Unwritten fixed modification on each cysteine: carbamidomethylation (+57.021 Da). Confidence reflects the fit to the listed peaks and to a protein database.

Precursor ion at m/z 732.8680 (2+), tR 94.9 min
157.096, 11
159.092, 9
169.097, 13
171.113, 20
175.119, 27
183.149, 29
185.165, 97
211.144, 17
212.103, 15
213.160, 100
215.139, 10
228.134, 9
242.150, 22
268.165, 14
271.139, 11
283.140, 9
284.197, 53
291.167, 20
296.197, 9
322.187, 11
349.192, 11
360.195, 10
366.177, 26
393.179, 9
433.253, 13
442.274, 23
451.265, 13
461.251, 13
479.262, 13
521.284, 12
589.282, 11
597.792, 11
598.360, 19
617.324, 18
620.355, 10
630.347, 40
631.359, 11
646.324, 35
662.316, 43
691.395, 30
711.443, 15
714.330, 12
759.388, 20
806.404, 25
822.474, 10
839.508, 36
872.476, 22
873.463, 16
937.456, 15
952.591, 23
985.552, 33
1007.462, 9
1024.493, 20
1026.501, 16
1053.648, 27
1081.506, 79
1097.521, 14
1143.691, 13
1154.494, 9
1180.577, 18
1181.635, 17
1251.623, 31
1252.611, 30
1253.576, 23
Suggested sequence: LVM(ox)MTNIPGVMDK 75%; else LVMM(ox)TNIPGVMDK 15%
The peaks do not settle the modification site.
Neutral mass: 1463.721 Da
Peak assignments under the best match:
185.165,a(2)
213.160,b(2)
296.197,b(3)-CH4SO
360.195,b(3)
393.179,y(3)
646.324,y(6)

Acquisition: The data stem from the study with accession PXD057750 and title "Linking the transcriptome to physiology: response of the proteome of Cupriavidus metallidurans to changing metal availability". In terms of species, the sample is from Cupriavidus metallidurans CH34. Sample details: medium: Tris-buffered mineral salt medium with sodium gluconate. The digesting enzyme was trypsin. Mass spectrometer: Orbitrap Exploris 480. Fragmentation method: HCD.